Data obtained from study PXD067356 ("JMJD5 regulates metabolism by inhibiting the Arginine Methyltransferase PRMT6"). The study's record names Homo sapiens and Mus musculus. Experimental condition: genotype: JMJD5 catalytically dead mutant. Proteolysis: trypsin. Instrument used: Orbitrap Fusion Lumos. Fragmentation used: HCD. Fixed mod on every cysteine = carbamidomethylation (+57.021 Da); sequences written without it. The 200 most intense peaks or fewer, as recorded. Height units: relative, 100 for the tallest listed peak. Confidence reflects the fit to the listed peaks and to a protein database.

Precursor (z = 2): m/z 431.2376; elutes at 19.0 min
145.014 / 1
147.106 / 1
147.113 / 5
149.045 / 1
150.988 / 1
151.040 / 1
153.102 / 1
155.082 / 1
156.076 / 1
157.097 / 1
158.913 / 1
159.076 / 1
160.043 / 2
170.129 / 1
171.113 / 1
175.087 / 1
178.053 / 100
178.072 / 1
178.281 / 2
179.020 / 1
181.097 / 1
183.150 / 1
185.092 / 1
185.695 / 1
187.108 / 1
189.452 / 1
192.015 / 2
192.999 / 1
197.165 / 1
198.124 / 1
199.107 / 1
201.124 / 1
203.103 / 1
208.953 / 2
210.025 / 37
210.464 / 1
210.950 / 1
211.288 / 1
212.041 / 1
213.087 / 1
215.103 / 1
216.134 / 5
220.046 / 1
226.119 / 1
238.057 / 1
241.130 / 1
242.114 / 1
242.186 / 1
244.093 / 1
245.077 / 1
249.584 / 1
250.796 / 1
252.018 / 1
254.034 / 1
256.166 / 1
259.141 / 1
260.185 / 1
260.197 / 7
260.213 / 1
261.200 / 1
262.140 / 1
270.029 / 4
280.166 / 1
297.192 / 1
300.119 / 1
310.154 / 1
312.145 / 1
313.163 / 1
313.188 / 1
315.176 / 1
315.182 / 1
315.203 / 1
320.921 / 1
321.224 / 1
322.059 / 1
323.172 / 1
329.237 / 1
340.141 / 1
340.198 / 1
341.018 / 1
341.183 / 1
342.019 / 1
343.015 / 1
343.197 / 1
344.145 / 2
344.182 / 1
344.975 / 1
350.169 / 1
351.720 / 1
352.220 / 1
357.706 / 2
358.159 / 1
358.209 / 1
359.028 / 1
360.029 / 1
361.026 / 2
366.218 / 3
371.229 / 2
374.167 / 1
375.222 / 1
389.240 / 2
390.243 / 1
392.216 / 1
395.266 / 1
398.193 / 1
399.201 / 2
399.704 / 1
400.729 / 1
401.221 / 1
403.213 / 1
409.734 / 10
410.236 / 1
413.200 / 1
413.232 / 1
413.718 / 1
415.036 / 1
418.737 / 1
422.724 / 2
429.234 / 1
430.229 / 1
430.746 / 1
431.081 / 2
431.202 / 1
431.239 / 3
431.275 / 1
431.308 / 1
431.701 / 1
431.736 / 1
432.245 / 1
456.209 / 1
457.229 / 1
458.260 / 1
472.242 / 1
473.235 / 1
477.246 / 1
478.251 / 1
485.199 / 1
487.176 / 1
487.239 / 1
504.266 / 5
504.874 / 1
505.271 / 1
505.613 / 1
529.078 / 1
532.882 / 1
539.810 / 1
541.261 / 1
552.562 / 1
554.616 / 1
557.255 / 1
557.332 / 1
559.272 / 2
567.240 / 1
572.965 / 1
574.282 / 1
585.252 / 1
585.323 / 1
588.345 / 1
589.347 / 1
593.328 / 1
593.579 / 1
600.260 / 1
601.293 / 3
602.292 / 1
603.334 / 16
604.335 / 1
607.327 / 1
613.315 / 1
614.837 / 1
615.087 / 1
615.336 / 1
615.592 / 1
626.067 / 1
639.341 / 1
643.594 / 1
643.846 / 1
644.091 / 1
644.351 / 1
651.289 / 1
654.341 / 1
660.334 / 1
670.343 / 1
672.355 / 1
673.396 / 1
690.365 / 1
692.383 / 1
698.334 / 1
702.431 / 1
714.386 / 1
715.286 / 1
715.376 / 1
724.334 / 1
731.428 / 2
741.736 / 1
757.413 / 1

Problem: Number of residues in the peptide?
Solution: Residue count: 7.

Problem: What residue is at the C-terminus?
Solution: Lysine, symbol K.

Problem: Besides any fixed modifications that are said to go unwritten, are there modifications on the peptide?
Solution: Yes, specifically carbamylation on the N-terminus.

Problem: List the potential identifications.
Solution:
1) (+43.01)-SKVDELK - 90%

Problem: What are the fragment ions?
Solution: 147.113 = y1+; 241.130 = b2-H2O+; 242.114 = b2-NH3+; 242.186 = y2-H2O+; 259.141 = b2+; 260.197 = y2+; 261.200 = y2+ 13C; 340.198 = b3-H2O+; 341.183 = b3-NH3+; 357.706 = y6-NH3++; 358.209 = y6-NH3++ 13C; 366.218 = y6++; 371.229 = y3-H2O+; 389.240 = y3+; 390.243 = y3+ 13C; 422.724 = parent-NH3++; 431.239 = parent++; 456.209 = b4-NH3+; 473.235 = b4+; 487.239 = y4-NH3+; 504.266 = y4+; 505.271 = y4+ 13C; 585.252 = b5-NH3+; 585.323 = y5-H2O+; 603.334 = y5+; 604.335 = y5+ 13C; 698.334 = b6-NH3+; 731.428 = y6+

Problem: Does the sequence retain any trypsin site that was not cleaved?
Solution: 1: after K2.

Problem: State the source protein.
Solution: RalA-binding protein 1 (RALBP1, Q15311, Homo sapiens), residues 238 to 244 (not unique: other genes encoding it, 1).